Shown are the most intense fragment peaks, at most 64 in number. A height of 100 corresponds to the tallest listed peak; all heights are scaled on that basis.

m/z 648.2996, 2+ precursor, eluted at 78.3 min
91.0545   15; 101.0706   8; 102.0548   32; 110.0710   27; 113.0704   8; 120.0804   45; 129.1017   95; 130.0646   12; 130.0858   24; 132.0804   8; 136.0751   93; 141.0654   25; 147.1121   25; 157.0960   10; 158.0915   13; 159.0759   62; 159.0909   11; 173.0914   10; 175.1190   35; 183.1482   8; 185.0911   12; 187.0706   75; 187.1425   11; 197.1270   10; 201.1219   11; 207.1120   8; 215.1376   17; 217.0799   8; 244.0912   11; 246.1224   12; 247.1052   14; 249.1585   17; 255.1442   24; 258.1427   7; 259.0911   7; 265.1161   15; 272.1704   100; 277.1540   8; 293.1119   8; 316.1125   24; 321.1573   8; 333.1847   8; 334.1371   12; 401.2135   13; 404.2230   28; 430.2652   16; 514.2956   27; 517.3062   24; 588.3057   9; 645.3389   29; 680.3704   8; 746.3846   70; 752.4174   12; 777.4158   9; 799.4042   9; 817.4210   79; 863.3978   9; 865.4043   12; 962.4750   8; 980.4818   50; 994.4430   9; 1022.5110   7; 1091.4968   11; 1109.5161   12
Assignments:
y(1) +R: 175.1190
y(2) +P: 272.1704
y(3) +E: 401.2135
y(4) +L: 514.2956
y(5) +M: 645.3389
y(6) +T: 746.3846
y(7) +A: 817.4210
y(8) +Y: 980.4818
y(9) +E: 1109.5161
b(2) +GE: 187.0706
b(3) +E: 316.1125
y(1)-NH3: 158.0915
y(2)-NH3: 255.1442
y(7)-H2O: 799.4042
y(8)-H2O: 962.4750
a(2): 159.0759
internal AT: 173.0914
internal EE: 259.0911
internal EY-CO: 265.1161
internal EY: 293.1119
immonium E: 102.0548
immonium Y: 136.0751
Best match: GEEYATMLEPR
Match confidence: 99%
Modifications: none
Chemical formula: C55H86N14O20S
Error: -1.3 ppm
Share of listed intensity explained: 55%
Order taken from the database: G1-E2

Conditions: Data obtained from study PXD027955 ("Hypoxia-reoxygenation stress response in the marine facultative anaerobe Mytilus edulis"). Source species: Mytilus edulis. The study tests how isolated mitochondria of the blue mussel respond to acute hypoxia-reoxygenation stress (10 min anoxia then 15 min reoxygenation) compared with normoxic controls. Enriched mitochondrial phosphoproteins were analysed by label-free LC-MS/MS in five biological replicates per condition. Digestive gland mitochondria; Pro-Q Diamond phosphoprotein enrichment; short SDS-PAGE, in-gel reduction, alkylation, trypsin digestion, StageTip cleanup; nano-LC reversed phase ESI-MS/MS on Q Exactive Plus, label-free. Experimental condition: material: digestive gland mitochondria; extract: phosphoprotein enrichment; treatment: hypoxia-reoxygenation (10 min anoxia, 15 min reoxygenation). Proteins were digested with trypsin.